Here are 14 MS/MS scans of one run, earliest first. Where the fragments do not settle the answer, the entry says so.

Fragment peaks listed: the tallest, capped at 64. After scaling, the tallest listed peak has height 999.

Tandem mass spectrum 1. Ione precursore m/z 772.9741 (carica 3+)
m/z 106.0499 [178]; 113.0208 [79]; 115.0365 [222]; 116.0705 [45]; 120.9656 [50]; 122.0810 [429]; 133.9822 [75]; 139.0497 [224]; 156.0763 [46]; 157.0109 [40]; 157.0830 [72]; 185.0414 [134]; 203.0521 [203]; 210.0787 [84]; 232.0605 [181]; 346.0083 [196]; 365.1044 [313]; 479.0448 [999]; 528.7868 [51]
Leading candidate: no confident match

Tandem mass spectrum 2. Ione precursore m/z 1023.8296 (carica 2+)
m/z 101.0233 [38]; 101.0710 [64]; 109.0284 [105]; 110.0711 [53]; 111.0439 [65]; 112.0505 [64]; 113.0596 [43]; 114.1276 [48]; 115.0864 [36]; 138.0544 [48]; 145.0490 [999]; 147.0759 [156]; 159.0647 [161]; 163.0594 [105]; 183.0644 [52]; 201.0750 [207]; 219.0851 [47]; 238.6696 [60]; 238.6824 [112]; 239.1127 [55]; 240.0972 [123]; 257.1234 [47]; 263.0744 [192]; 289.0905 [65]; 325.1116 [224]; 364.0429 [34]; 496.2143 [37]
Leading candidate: none found

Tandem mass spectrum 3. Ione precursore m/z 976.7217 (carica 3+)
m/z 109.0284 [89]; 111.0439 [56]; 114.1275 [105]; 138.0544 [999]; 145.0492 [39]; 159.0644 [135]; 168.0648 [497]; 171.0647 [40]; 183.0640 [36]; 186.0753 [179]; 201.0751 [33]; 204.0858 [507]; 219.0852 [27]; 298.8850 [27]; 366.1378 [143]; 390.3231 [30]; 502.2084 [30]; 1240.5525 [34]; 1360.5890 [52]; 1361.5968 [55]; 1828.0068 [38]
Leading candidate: no reliable match

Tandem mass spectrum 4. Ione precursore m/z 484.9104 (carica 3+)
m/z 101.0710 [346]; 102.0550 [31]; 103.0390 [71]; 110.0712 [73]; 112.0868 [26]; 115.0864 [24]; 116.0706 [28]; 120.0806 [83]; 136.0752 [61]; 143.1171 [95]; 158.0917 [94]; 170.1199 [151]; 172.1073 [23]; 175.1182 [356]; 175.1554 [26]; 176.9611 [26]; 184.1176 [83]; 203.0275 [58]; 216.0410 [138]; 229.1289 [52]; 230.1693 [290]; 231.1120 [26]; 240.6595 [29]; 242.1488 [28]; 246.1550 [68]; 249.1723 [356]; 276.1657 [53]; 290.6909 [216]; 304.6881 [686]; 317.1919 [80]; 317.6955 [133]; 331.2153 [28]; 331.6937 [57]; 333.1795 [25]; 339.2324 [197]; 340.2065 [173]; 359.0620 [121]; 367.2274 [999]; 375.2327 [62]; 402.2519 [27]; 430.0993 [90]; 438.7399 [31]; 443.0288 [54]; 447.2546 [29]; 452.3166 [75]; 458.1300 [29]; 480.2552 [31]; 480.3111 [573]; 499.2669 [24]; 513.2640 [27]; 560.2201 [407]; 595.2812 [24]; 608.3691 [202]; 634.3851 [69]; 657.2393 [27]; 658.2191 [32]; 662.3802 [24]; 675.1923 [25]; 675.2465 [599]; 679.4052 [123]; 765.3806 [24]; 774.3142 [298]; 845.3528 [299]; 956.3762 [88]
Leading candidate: (tmt)-HLQAVDY(ph)AAR
Confidence in the match: 99%
Residues the ladder does not order: none
Identified fragments:
immonium Q: 101.07
immonium H: 110.07
immonium R-17: 112.09
immonium Y: 136.08
y1-17: 158.09
y1: 175.12
b1^2+: 184.12
immonium Y(ph): 216.04
y2-17: 229.13
tag ion: 230.17
b2^2+: 240.66
int(LQ): 242.15
y2: 246.16
b3^2+: 304.69
y3: 317.19
b4-17^2+: 331.69
a1: 339.23
b4^2+: 340.21
int(DY(ph)): 359.06
b1: 367.23
int(DY(ph)A): 430.10
b6-17^2+: 438.74
b6^2+: 447.25
a2: 452.32
int(VDY(ph)): 458.13
b2: 480.31
y4: 560.22
b8-18^2+: 595.28
b3: 608.37
y5-18: 657.24
y5-17: 658.22
b4-17: 662.38
y5: 675.25
b4: 679.41
y6: 774.31
y7: 845.35
y8-17: 956.38

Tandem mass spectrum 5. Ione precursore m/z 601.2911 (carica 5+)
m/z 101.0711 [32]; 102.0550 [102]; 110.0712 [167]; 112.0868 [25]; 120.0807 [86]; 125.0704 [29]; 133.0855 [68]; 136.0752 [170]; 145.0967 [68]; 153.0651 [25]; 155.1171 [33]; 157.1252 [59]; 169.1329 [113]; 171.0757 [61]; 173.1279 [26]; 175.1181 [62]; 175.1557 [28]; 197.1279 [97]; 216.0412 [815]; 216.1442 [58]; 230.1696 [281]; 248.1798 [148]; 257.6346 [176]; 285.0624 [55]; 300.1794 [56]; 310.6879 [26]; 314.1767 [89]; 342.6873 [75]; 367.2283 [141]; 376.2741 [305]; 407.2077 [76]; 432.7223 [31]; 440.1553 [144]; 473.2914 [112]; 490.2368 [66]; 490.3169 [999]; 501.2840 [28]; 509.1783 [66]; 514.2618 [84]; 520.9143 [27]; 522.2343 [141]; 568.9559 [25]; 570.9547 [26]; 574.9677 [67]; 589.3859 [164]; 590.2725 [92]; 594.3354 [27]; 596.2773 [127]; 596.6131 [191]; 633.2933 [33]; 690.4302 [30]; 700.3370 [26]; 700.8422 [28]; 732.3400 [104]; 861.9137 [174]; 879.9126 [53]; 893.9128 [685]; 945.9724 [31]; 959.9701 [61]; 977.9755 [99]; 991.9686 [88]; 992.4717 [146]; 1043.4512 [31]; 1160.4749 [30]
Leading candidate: (tmt)-HM(ox)LGEDDYTRPPEPVY(ph)STVNK(tmt)
Confidence in the match: 90%
Lower-ranked matches: (tmt)-HM(ox)LGEDDYTRPPEPVYS(ph)TVNK(tmt) (prob. 5%)
Residues the ladder does not order: Y8-R10, P12-E13, P14-V15, Y16-S17
Identified fragments, taking the likeliest candidate:
immonium E: 102.06
immonium H: 110.07
immonium R-17: 112.09
immonium Y: 136.08
int(PV-28): 169.13
int(PV): 197.13
immonium Y(ph): 216.04
tag ion: 230.17
b2^2+: 257.63
b3^2+: 314.18
b4^2+: 342.69
b1: 367.23
y1: 376.27
b5^2+: 407.21
int(PVY(ph)): 440.16
y2-17: 473.29
y2: 490.32
b2: 514.26
b11^3+: 520.91
b7^2+: 522.23
y3: 589.39
b13^3+: 596.28
b13^3+ isotope: 596.61
y4: 690.43
b10^2+: 732.34
b13^2+: 893.91
b15^2+: 991.97
b15^2+ isotope: 992.47

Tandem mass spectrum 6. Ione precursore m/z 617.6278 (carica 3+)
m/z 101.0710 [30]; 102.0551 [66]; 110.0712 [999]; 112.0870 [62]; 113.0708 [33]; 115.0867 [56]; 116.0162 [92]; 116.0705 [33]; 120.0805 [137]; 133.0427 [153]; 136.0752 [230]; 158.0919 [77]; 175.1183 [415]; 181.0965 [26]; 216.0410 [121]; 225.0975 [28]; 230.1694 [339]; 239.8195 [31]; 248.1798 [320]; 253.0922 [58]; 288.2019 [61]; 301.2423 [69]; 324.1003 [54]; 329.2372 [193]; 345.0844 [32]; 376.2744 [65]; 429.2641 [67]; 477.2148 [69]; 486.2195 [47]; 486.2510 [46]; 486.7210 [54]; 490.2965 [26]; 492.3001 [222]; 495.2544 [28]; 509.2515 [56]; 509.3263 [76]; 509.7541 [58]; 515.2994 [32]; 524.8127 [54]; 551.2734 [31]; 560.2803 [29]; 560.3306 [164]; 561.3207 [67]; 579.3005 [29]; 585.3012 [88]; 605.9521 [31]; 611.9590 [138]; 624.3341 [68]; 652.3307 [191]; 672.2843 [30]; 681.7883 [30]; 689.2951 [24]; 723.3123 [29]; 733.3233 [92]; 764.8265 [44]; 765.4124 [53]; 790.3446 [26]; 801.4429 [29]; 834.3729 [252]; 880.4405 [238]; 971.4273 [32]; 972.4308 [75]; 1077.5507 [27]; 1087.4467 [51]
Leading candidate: (tmt)-VYC(cam)IDHTY(ph)TTIR
Confidence in the match: 99%
Residues the ladder does not order: none
Identified fragments:
immonium H: 110.07
immonium R-17: 112.09
immonium C(cam): 133.04
immonium Y: 136.08
y1-17: 158.09
y1: 175.12
immonium Y(ph): 216.04
int(DH-28): 225.10
tag ion: 230.17
int(DH): 253.09
y2: 288.20
a1: 301.24
int(YC(cam)): 324.10
b1: 329.24
int(TY(ph)): 345.08
y7-18^2+: 477.21
y7^2+: 486.22
y7^2+ isotope: 486.72
y4: 490.30
b2: 492.30
b6^2+: 509.25
b6^2+ isotope: 509.75
a3: 624.33
b3: 652.33
b8-18^2+: 672.28
y5: 733.32
b4: 765.41
y6: 834.37
b5: 880.44
y7: 971.43

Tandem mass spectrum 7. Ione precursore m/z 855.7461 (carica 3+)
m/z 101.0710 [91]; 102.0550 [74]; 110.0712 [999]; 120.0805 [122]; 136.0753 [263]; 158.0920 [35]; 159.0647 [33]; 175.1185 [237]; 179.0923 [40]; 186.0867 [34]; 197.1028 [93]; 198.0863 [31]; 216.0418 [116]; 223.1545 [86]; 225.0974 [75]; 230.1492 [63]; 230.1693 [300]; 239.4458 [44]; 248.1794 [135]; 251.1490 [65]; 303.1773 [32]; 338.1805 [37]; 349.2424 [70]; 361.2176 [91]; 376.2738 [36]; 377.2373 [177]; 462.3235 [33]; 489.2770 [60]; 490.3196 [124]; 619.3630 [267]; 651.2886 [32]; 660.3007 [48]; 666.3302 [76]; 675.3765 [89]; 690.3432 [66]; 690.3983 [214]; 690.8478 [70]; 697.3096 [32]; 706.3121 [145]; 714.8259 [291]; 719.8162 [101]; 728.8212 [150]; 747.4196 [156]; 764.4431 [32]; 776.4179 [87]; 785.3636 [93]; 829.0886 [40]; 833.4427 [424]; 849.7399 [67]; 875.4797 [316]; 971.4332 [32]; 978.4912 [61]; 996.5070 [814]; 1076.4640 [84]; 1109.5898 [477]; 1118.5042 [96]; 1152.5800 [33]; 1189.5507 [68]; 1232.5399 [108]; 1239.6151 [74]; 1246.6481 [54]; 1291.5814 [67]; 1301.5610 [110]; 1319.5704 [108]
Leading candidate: (tmt)-FIEAGQY(ph)NSHLYGTSVQSVR
Confidence in the match: 99%
Residues the ladder does not order: S15-V16, S18-V19
Identified fragments:
immonium Q: 101.07
immonium E: 102.06
immonium H: 110.07
immonium F: 120.08
immonium Y: 136.08
y1-17: 158.09
y1: 175.12
int(GQ): 186.09
int(SH-28): 197.10
immonium Y(ph): 216.04
int(HL-28): 223.15
int(SH): 225.10
tag ion: 230.17
int(HL): 251.15
int(SHL): 338.18
a1: 349.24
y3: 361.22
b1: 377.24
a2: 462.32
y4: 489.28
b2: 490.32
b3: 619.36
y6: 675.38
b4: 690.40
b10-18^2+: 719.82
b10^2+: 728.82
b5: 747.42
y7: 776.42
b11^2+: 785.36
y8: 833.44
p-18^3+: 849.74
b6: 875.48
y9-18: 978.49
y9: 996.51
y10: 1109.59
b7: 1118.50
b8: 1232.54
y11: 1246.65
a9: 1291.58
b9-18: 1301.56
b9: 1319.57

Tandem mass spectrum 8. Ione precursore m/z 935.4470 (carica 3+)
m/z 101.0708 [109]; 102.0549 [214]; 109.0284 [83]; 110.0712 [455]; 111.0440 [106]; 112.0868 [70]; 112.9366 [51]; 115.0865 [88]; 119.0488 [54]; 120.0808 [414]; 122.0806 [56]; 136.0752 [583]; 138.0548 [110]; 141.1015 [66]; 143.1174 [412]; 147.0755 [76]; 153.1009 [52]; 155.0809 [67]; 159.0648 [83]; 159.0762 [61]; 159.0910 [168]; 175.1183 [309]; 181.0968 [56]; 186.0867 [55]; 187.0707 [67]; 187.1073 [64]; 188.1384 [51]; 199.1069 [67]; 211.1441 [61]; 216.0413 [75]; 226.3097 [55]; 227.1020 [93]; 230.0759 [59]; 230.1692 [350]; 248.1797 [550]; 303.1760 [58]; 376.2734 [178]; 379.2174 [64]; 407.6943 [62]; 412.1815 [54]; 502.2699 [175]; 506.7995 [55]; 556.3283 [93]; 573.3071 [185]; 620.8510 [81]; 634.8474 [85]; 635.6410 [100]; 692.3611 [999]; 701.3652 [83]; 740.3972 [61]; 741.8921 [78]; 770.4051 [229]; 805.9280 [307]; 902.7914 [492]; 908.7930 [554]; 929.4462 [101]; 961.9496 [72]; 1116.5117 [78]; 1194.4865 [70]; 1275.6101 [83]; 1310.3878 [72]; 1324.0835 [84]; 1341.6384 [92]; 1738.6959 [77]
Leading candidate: (tmt)-GQWRPVSVEDVGAY(ph)SYQAGAAAGR
Confidence in the match: 55%
Lower-ranked matches: (tmt)-GQWRPVSVEDVGAYSY(ph)QAGAAAGR (prob. 35%)
Identified fragments, taking the likeliest candidate:
immonium Q: 101.07
immonium E: 102.05
immonium R-17: 112.09
immonium Y: 136.08
immonium W: 159.09
y1: 175.12
int(VS): 187.11
immonium Y(ph): 216.04
tag ion: 230.17
y3: 303.18
b4^2+: 379.22
y6: 502.27
y7: 573.31
b9^2+: 634.85
b10^2+: 692.36
y8: 701.37
b4-17: 740.40
b11^2+: 741.89
b12^2+: 770.41
b13^2+: 805.93
p-98^3+: 902.79
p-18^3+: 929.45
b15-18^2+: 961.95
b17^2+: 1116.51
y11: 1194.49

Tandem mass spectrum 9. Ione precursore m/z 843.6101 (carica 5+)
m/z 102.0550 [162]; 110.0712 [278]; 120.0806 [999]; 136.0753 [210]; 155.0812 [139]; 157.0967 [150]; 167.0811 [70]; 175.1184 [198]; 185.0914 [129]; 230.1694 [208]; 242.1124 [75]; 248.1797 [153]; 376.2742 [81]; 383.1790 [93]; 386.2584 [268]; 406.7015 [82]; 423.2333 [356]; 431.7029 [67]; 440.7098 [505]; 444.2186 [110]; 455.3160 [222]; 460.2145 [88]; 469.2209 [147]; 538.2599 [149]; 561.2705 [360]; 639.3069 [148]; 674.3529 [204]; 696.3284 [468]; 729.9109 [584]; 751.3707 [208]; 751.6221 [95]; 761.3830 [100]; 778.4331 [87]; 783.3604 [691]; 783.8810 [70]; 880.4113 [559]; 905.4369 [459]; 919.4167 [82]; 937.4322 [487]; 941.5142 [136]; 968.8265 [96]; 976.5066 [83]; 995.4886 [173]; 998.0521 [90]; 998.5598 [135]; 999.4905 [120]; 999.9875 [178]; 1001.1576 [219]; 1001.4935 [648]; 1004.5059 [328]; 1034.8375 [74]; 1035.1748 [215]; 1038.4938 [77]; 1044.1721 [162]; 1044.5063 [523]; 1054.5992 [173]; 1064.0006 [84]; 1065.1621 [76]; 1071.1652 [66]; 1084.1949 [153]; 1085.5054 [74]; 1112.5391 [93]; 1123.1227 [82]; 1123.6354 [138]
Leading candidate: (tmt)-SEDLSSGVPK(tmt)PPAASILHSHSY(ph)SDEFGPSGTDFTR
Confidence in the match: 90%
Residues the ladder does not order: S1-D3, S6-G7, P12-S15, S19-D24, F33-T34
Identified fragments:
immonium E: 102.06
immonium H: 110.07
immonium F: 120.08
immonium Y: 136.08
int(GP): 155.08
int(GV): 157.10
int(PS-18): 167.08
y1: 175.12
int(PS): 185.09
tag ion: 230.17
int(GPS): 242.11
y7-18^2+: 383.18
y3: 423.23
y8-18^2+: 431.70
y8^2+: 440.71
int(PK(tmt)): 455.32
y9-18^2+: 460.21
y9^2+: 469.22
y4: 538.26
b3: 561.27
y5: 639.31
b4: 674.35
y6: 696.33
b10^2+: 729.91
b5: 761.38
b11^2+: 778.43
y7: 783.36
y8: 880.41
b7: 905.44
y9: 937.43
b15^2+: 941.51
a8: 976.51
b16^2+: 998.05
b16^2+ isotope: 998.56
b24^3+: 1001.16
b24^3+ isotope: 1001.49
b8: 1004.51
y26^3+: 1038.49
b25^3+: 1044.17
b25^3+ isotope: 1044.51
b17^2+: 1054.60
b18^2+: 1123.12

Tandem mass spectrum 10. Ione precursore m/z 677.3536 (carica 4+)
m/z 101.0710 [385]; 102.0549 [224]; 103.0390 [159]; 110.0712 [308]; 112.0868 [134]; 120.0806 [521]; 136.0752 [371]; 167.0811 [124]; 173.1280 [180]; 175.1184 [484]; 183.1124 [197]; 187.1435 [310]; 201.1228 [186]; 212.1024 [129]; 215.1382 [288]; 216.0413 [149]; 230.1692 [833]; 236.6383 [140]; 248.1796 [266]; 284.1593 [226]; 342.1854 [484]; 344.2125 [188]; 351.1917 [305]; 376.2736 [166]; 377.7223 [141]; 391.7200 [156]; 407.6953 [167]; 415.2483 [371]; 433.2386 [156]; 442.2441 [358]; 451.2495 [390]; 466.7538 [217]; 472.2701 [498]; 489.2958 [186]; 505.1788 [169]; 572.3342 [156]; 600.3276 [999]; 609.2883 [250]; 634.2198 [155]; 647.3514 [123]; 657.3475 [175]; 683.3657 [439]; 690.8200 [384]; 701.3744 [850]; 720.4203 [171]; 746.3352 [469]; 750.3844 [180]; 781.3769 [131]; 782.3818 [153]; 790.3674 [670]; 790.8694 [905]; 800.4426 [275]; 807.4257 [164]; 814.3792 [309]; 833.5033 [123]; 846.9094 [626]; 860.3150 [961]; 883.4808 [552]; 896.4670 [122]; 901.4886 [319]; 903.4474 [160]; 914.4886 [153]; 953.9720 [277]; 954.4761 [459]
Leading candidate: (tmt)-NAGQTVTIIAQYK(tmt)PEEY(ph)SR
Confidence in the match: 99%
Residues the ladder does not order: A10-Q11, P14-E15, Y17-S18
Identified fragments:
immonium Q: 101.07
immonium E: 102.05
immonium R-17: 112.09
immonium Y: 136.08
int(TV-28): 173.13
y1: 175.12
int(TV-18): 183.11
int(TI-28): 187.14
int(TV): 201.12
int(TI): 215.14
immonium Y(ph): 216.04
tag ion: 230.17
b1: 344.21
b2: 415.25
b3: 472.27
y3: 505.18
a4: 572.33
b4: 600.33
y7^2+: 609.29
y4: 634.22
b5-18: 683.37
y8^2+: 690.82
b5: 701.37
int(AQYK(tmt)): 720.42
y9-17^2+: 746.34
y10^2+: 790.37
y10^2+ isotope: 790.87
b6: 800.44
y11^2+: 846.91
y6: 860.32
b7-18: 883.48
b7: 901.49
y12^2+: 903.45
y13^2+: 953.97
y13^2+ isotope: 954.48

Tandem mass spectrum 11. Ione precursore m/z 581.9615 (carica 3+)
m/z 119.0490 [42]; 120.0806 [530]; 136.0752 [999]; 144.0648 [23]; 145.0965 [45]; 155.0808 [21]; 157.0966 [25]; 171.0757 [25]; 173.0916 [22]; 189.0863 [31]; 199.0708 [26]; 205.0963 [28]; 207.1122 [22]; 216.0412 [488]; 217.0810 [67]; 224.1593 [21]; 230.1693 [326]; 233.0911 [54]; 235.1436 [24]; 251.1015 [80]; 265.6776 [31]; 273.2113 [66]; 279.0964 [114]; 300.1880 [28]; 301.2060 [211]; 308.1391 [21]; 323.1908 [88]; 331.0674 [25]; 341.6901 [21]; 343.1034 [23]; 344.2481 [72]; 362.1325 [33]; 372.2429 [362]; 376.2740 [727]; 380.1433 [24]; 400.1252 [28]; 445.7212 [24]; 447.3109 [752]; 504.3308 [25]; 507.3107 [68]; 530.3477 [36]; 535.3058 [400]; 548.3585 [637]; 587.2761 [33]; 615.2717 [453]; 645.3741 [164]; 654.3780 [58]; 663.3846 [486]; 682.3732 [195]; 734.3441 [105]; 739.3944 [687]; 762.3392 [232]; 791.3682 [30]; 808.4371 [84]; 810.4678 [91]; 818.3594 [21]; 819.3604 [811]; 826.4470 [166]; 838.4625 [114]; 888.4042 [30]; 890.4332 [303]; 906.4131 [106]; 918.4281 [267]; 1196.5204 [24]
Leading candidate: (tmt)-AAY(ph)FGVYDTAK(tmt)
Confidence in the match: 75%
Lower-ranked matches: (tmt)-AAYFGVY(ph)DTAK(tmt) (prob. 20%)
Identified fragments, taking the likeliest candidate:
immonium F: 120.08
immonium Y: 136.08
int(TA-28): 145.10
int(TA-18): 155.08
int(GV): 157.10
int(TA): 173.09
int(DT-28): 189.09
int(DT-18): 199.07
int(FG): 205.10
immonium Y(ph): 216.04
int(DT): 217.08
y2^2+: 224.16
tag ion: 230.17
int(YD-28): 251.10
y3-18^2+: 265.68
a1: 273.21
int(YD): 279.10
b1: 301.21
y4-18^2+: 323.19
a2: 344.25
int(YDT-18): 362.13
b2: 372.24
y1: 376.27
int(YDT): 380.14
y2: 447.31
y3-18: 530.35
y3: 548.36
a3: 587.28
b3: 615.27
y4-18: 645.37
y4: 663.38
a4: 734.34
b4: 762.34
a5: 791.37
y5-18: 808.44
b5: 819.36
y5: 826.45
a6: 890.43
b6: 918.43
b8: 1196.52

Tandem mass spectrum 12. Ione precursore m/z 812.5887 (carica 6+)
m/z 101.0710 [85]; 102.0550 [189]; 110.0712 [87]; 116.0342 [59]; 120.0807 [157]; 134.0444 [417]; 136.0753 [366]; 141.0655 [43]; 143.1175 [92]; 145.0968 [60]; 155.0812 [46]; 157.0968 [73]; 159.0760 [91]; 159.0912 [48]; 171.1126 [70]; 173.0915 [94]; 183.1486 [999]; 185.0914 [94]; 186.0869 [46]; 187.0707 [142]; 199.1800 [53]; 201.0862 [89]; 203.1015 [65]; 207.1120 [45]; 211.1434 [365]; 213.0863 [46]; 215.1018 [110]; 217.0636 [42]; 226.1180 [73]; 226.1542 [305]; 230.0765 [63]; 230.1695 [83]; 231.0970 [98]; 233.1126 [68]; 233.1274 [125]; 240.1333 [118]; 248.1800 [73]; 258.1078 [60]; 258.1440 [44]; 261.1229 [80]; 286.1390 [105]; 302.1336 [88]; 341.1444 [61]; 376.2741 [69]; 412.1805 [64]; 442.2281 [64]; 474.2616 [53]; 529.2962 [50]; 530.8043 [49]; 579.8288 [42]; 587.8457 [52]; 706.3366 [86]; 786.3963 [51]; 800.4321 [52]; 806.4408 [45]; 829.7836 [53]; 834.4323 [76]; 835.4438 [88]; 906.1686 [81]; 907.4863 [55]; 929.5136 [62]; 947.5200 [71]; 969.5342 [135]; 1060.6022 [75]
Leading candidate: unassigned

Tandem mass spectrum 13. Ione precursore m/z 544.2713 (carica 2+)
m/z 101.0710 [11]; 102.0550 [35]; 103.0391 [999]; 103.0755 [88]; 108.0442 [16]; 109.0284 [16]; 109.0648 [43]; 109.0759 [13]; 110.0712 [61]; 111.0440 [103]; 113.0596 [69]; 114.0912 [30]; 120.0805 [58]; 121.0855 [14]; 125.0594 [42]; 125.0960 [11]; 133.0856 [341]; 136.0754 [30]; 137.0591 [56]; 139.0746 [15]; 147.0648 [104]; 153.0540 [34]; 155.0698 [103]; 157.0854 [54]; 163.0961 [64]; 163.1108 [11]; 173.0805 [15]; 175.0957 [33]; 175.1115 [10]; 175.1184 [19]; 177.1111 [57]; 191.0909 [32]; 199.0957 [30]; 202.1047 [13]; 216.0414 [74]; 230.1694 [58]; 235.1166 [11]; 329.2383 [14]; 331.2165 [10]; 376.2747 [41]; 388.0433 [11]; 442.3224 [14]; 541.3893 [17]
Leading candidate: no peptide assigned

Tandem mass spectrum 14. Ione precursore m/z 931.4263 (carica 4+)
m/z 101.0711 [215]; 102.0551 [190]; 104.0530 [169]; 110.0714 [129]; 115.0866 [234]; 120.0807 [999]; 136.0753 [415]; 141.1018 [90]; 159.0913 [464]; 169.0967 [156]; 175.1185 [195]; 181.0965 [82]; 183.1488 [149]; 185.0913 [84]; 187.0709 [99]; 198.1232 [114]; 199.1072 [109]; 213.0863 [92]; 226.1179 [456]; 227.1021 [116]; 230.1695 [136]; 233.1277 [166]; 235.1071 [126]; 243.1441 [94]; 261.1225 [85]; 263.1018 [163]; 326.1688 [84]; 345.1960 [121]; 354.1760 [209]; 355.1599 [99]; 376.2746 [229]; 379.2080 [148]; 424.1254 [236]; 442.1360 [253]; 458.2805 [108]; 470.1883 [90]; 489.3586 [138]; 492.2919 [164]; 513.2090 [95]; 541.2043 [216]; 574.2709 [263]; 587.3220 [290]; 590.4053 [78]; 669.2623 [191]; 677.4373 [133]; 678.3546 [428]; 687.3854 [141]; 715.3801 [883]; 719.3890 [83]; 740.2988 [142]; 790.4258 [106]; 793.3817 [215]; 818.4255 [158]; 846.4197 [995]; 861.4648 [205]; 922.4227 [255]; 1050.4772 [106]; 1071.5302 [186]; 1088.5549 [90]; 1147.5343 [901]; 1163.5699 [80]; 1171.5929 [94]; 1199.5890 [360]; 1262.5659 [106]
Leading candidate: (tmt)-DIEQMPQQPTY(ph)VQALFDFDPQEDGELGFR
Confidence in the match: 90%
Lower-ranked matches: (tmt)-DIEQMPQQPT(ph)YVQALFDFDPQEDGELGFR (prob. 10%)
Residues the ladder does not order: P6-Q7, P9-F18, G24-E25, G27-F28
Identified fragments, taking the likeliest candidate:
immonium Q: 101.07
immonium E: 102.06
immonium M: 104.05
immonium F: 120.08
immonium Y: 136.08
y1: 175.12
int(PT-18): 181.10
int(DP-28): 185.09
int(GE): 187.07
int(PQ-28): 198.12
int(PT): 199.11
int(DP): 213.09
int(PQ): 226.12
tag ion: 230.17
int(FD-28): 235.11
int(FD): 263.10
b1: 345.20
int(PQQ): 354.18
int(PQE): 355.16
y3: 379.21
int(PTY(ph)-18): 424.13
int(PTY(ph)): 442.14
b2: 458.28
int(DPQE): 470.19
y4: 492.29
int(PTY(ph)V): 541.20
y10^2+: 574.27
b3: 587.32
int(PTY(ph)VQ): 669.26
y6: 678.35
a4: 687.39
b4: 715.38
int(PTY(ph)VQA): 740.30
y7: 793.38
a5: 818.43
b5: 846.42
y8: 922.42
y9: 1050.48
b7: 1071.53
y10: 1147.53
a8: 1171.59
b8: 1199.59
y11: 1262.57

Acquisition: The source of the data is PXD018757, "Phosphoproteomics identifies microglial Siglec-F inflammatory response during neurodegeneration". The sample was prepared from Mus musculus. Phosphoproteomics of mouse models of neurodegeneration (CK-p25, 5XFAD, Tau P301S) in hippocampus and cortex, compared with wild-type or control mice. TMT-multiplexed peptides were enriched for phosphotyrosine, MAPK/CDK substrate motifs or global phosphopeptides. Experimental condition: method: TMT labelled, phosphopeptide enrichment, LC-MS/MS; extract: phosphotyrosine enrichment. The digest was prepared with trypsin. How were the ions fragmented? By HCD.